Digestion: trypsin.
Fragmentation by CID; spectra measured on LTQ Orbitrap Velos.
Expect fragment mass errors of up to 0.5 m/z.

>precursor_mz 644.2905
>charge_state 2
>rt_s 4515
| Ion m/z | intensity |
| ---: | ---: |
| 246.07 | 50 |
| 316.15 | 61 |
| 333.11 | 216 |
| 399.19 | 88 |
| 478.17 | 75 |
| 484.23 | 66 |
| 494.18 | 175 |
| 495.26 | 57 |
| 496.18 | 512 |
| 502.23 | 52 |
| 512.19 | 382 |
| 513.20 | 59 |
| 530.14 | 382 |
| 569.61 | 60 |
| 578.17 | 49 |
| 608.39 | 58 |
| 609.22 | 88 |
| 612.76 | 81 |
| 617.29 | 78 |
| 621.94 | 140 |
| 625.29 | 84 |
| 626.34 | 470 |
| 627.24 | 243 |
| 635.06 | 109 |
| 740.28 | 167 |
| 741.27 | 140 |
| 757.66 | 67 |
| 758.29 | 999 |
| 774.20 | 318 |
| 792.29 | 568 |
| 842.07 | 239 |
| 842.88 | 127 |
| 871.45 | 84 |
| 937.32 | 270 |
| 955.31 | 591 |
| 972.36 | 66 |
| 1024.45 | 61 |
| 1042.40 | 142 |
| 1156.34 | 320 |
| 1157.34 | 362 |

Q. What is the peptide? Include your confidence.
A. EGETIDFYSNI
ID confidence: 0.99

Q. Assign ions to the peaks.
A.
246.07 y2
333.11 y3
399.19 b4-H2O
478.17 y4-H2O
496.18 y4
502.23 a5
512.19 b5-H2O
530.14 b5
617.29 a6
625.29 y5-H2O
635.06 precursor-H2O++
740.28 y6-H2O
758.29 y6
774.20 b7-H2O
792.29 b7
871.45 y7
937.32 b8-H2O
955.31 b8
972.36 y8
1024.45 b9-H2O
1042.40 b9
1156.34 b10

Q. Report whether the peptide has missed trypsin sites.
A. The peptide contains none.

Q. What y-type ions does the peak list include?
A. y2, y3, y4, y6, y7 and y8.

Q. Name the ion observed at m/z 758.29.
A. The signal at m/z 758.29 is annotated y6: the last 6 residues (DFYSNI), charge 1+.